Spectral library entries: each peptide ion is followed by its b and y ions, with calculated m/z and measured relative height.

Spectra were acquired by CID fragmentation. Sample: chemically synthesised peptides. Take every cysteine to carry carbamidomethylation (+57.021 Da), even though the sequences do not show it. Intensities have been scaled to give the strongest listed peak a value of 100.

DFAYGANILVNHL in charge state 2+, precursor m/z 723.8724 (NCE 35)
- {263.103, 11%} = b2
- {269.161, 4%} = y2
- {334.140, 15%} = b3
- {383.204, 12%} = y3
- {447.264, 1%} = y8++
- {482.272, 27%} = y4
- {497.203, 12%} = b4
- {554.225, 11%} = b5
- {557.306, 15%} = y10++
- {595.356, 27%} = y5
- {625.262, 11%} = b6
- {658.325, 100%} = b12++
- {666.359, 39%} = y12++
- {708.440, 15%} = y6
- {739.305, 4%} = b7
- {822.483, 15%} = y7
- {852.389, 18%} = b8
- {893.520, 10%} = y8
- {950.542, 49%} = y9
- {965.473, 22%} = b9
- {1064.541, 11%} = b10
- {1113.605, 20%} = y10
- {1178.584, 2%} = b11
- {1184.642, 9%} = y11
- {1315.643, 1%} = b12
- {1331.711, 1%} = y12

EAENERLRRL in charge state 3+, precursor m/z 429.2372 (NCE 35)
- {132.102, 1%} = y1
- {201.087, 6%} = b2
- {222.656, 4%} = y3++
- {279.198, 9%} = y4++
- {288.203, 6%} = y2
- {357.248, 100%} = y5++
- {365.162, 9%} = b6++
- {421.704, 4%} = b7++
- {421.770, 4%} = y6++
- {444.173, 2%} = b4
- {444.304, 2%} = y3
- {478.791, 31%} = y7++
- {499.754, 6%} = b8++
- {543.312, 24%} = y8++
- {557.388, 3%} = y4
- {573.215, 4%} = b5
- {577.805, 19%} = b9++
- {578.831, 13%} = y9++
- {713.489, 1%} = y5
- {729.316, 1%} = b6
- {842.400, 1%} = b7
- {842.532, 1%} = y6
- {956.575, 1%} = y7
- {998.501, 1%} = b8

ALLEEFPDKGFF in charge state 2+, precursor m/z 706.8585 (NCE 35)
- {298.213, 8%} = b3
- {313.155, 9%} = y2
- {370.176, 4%} = y3
- {427.255, 12%} = b4
- {429.213, 1%} = y7++
- {493.735, 2%} = y8++
- {498.271, 12%} = y4
- {522.274, 1%} = b9++
- {550.785, 10%} = b10++
- {556.298, 37%} = b5
- {558.256, 4%} = y9++
- {613.298, 7%} = y5
- {614.798, 26%} = y10++
- {624.319, 100%} = b11++
- {671.340, 3%} = y11++
- {703.366, 1%} = b6
- {710.351, 24%} = y6
- {800.419, 3%} = b7
- {857.419, 69%} = y7
- {915.446, 4%} = b8
- {986.462, 32%} = y8
- {1043.541, 12%} = b9
- {1100.562, 43%} = b10
- {1115.504, 25%} = y9
- {1228.589, 9%} = y10
- {1247.631, 89%} = b11
- {1341.672, 1%} = y11

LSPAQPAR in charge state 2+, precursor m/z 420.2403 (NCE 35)
- {175.119, 1%} = y1
- {201.123, 5%} = b2
- {236.137, 1%} = y4++
- {246.156, 1%} = y2
- {298.176, 1%} = b3
- {320.182, 100%} = y6++
- {343.209, 3%} = y3
- {363.698, 5%} = y7++
- {369.213, 1%} = b4
- {471.267, 1%} = y4
- {497.272, 3%} = b5
- {542.305, 1%} = y5
- {594.325, 1%} = b6
- {639.357, 11%} = y6
- {665.362, 1%} = b7
- {726.389, 1%} = y7

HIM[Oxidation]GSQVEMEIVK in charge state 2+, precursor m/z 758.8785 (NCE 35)
- {246.181, 3%} = y2
- {251.150, 22%} = b2
- {335.652, 1%} = b6++
- {359.265, 4%} = y3
- {385.187, 2%} = b7++
- {398.186, 1%} = b3
- {424.233, 1%} = y7++
- {449.708, 2%} = b8++
- {455.207, 1%} = b4
- {488.263, 3%} = y8++
- {488.308, 3%} = y4
- {515.228, 6%} = b9++
- {542.239, 2%} = b5
- {560.289, 1%} = y10++
- {579.750, 11%} = b10++
- {619.348, 5%} = y5
- {633.807, 2%} = y11++
- {636.292, 9%} = b11++
- {670.298, 1%} = b6
- {685.826, 3%} = b12++
- {690.349, 17%} = y12++
- {748.391, 3%} = y6
- {769.366, 3%} = b7
- {847.459, 2%} = y7
- {898.409, 10%} = b8
- {975.518, 2%} = y8
- {1029.449, 4%} = b9
- {1062.550, 2%} = y9
- {1119.571, 12%} = y10
- {1158.492, 17%} = b10
- {1266.607, 100%} = y11
- {1271.576, 14%} = b11
- {1370.644, 10%} = b12
- {1379.691, 5%} = y12

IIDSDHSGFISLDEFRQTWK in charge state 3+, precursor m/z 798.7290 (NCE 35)
- {227.175, 1%} = b2
- {333.192, 5%} = y2
- {341.164, 2%} = b6++
- {342.202, 7%} = b3
- {384.680, 1%} = b7++
- {413.190, 2%} = b8++
- {429.234, 3%} = b4
- {433.238, 7%} = y6++
- {434.240, 3%} = y3
- {486.725, 1%} = b9++
- {497.759, 20%} = y7++
- {543.267, 1%} = b10++
- {544.261, 6%} = b5
- {555.272, 4%} = y8++
- {562.298, 3%} = y4
- {586.783, 1%} = b11++
- {611.814, 6%} = y9++
- {643.325, 3%} = b12++
- {655.330, 12%} = y10++
- {681.320, 9%} = b6
- {711.872, 15%} = y11++
- {718.399, 16%} = y5
- {765.360, 7%} = b14++
- {768.352, 10%} = b7
- {785.407, 8%} = y12++
- {813.917, 24%} = y13++
- {825.374, 2%} = b8
- {857.433, 55%} = y14++
- {865.468, 5%} = y6
- {916.944, 13%} = b16++
- {925.963, 90%} = y15++
- {972.442, 9%} = b9
- {980.974, 4%} = b17++
- {994.510, 10%} = y7
- {1026.992, 54%} = y17++
- {1031.497, 17%} = b18++
- {1085.526, 100%} = b10
- {1109.537, 8%} = y8
- {1124.537, 23%} = b19++
- {1172.558, 3%} = b11
- {1222.621, 3%} = y9
- {1285.642, 1%} = b12
- {1309.654, 6%} = y10
- {1400.669, 7%} = b13
- {1422.738, 1%} = y11
- {1529.712, 2%} = b14
- {1569.806, 1%} = y12
- {1626.828, 1%} = y13
- {1676.780, 1%} = b15
- {1713.859, 1%} = y14

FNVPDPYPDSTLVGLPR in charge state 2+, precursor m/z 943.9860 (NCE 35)
- {262.119, 1%} = b2
- {272.172, 4%} = y2
- {361.187, 12%} = b3
- {385.256, 1%} = y3
- {421.758, 1%} = y8++
- {442.277, 18%} = y4
- {458.240, 1%} = b4
- {479.272, 1%} = y9++
- {541.346, 6%} = y5
- {573.267, 8%} = b5
- {609.330, 1%} = y11++
- {654.430, 4%} = y6
- {657.856, 18%} = y12++
- {670.320, 1%} = b6
- {715.370, 4%} = y13++
- {755.477, 6%} = y7
- {763.896, 100%} = y14++
- {833.383, 19%} = b7
- {842.509, 9%} = y8
- {870.452, 1%} = y16++
- {930.436, 1%} = b8
- {957.536, 2%} = y9
- {1045.463, 3%} = b9
- {1054.589, 68%} = y10
- {1132.495, 1%} = b10
- {1217.652, 3%} = y11
- {1233.542, 1%} = b11
- {1314.705, 52%} = y12
- {1346.626, 2%} = b12
- {1429.732, 8%} = y13
- {1445.695, 8%} = b13
- {1502.716, 1%} = b14
- {1526.785, 38%} = y14
- {1615.800, 8%} = b15
- {1625.853, 1%} = y15
- {1712.853, 1%} = b16

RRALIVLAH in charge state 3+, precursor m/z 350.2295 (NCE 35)
- {114.061, 1%} = y2++
- {156.077, 35%} = y1
- {157.108, 5%} = b2++
- {192.627, 1%} = b3++
- {220.137, 1%} = y4++
- {227.114, 3%} = y2
- {249.169, 2%} = b4++
- {305.711, 3%} = b5++
- {340.198, 5%} = y3
- {355.245, 8%} = b6++
- {368.739, 1%} = y7++
- {384.247, 1%} = b3
- {411.787, 40%} = b7++
- {439.266, 6%} = y4
- {447.306, 100%} = b8++
- {497.331, 1%} = b4
- {552.350, 1%} = y5
- {610.415, 1%} = b5
- {665.434, 1%} = y6
- {709.483, 1%} = b6
- {736.472, 1%} = y7
- {822.567, 1%} = b7

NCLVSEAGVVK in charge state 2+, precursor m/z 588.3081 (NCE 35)
- {237.158, 1%} = y5++
- {246.181, 10%} = y2
- {275.081, 48%} = b2
- {345.195, 4%} = y7++
- {345.250, 4%} = y3
- {388.165, 64%} = b3
- {402.271, 11%} = y4
- {473.308, 12%} = y5
- {487.233, 47%} = b4
- {531.287, 9%} = y10++
- {574.265, 5%} = b5
- {602.351, 11%} = y6
- {689.383, 100%} = y7
- {703.308, 2%} = b6
- {774.345, 4%} = b7
- {788.451, 83%} = y8
- {831.367, 2%} = b8
- {901.535, 85%} = y9
- {930.435, 10%} = b9
- {1029.503, 11%} = b10
- {1061.566, 1%} = y10

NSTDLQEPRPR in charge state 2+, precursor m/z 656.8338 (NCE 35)
- {202.082, 1%} = b2
- {272.172, 10%} = y2
- {303.130, 1%} = b3
- {327.688, 1%} = y5++
- {391.717, 4%} = y6++
- {418.157, 4%} = b4
- {428.273, 12%} = y3
- {448.259, 100%} = y7++
- {505.773, 9%} = y8++
- {521.252, 2%} = b9++
- {525.326, 82%} = y4
- {531.241, 4%} = b5
- {556.296, 18%} = y9++
- {599.812, 7%} = y10++
- {659.299, 1%} = b6
- {782.427, 5%} = y6
- {788.342, 17%} = b7
- {885.395, 3%} = b8
- {895.511, 4%} = y7
- {1010.538, 2%} = y8
- {1041.496, 10%} = b9
- {1111.585, 3%} = y9
- {1138.549, 1%} = b10
- {1198.617, 1%} = y10

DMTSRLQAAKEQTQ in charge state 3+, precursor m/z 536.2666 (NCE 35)
- {247.075, 9%} = b2
- {248.124, 3%} = y2
- {296.131, 1%} = b5++
- {317.164, 1%} = y5++
- {348.122, 2%} = b3
- {352.673, 1%} = b6++
- {352.682, 1%} = y6++
- {376.183, 1%} = y3
- {388.201, 2%} = y7++
- {416.703, 5%} = b7++
- {452.221, 6%} = b8++
- {452.230, 6%} = y8++
- {487.740, 11%} = b9++
- {505.225, 3%} = y4
- {508.772, 6%} = y9++
- {551.787, 1%} = b10++
- {586.823, 4%} = y10++
- {591.255, 2%} = b5
- {616.309, 2%} = b11++
- {630.339, 15%} = y11++
- {633.320, 5%} = y5
- {680.863, 100%} = y12++
- {704.340, 6%} = b6
- {704.357, 6%} = y6
- {730.862, 32%} = b13++
- {746.383, 1%} = y13++
- {775.394, 9%} = y7
- {832.398, 1%} = b7
- {903.435, 1%} = b8
- {903.453, 1%} = y8
- {974.472, 2%} = b9
- {1016.537, 1%} = y9
- {1102.567, 1%} = b10

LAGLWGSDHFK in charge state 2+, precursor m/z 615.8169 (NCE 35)
- {185.128, 5%} = b2
- {242.150, 24%} = b3
- {294.181, 7%} = y2
- {317.153, 1%} = y5++
- {355.234, 14%} = b4
- {431.240, 8%} = y3
- {438.704, 10%} = y7++
- {469.230, 2%} = b9++
- {495.246, 4%} = y8++
- {523.756, 67%} = y9++
- {541.313, 23%} = b5
- {546.267, 5%} = y4
- {559.275, 24%} = y10++
- {598.335, 23%} = b6
- {633.299, 8%} = y5
- {685.367, 1%} = b7
- {690.321, 71%} = y6
- {800.394, 5%} = b8
- {876.400, 100%} = y7
- {937.453, 11%} = b9
- {989.484, 7%} = y8
- {1046.505, 15%} = y9
- {1084.521, 8%} = b10
- {1117.542, 1%} = y10

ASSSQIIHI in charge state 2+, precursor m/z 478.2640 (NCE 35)
- {159.076, 15%} = b2
- {246.108, 1%} = b3
- {248.168, 1%} = y4++
- {269.161, 55%} = y2
- {312.197, 4%} = y5++
- {333.140, 5%} = b4
- {355.713, 2%} = y6++
- {382.245, 57%} = y3
- {399.229, 34%} = y7++
- {412.717, 18%} = b8++
- {442.745, 20%} = y8++
- {461.199, 100%} = b5
- {495.329, 45%} = y4
- {574.283, 18%} = b6
- {623.388, 22%} = y5
- {687.367, 31%} = b7
- {710.420, 26%} = y6
- {797.452, 72%} = y7
- {824.426, 8%} = b8
- {884.484, 3%} = y8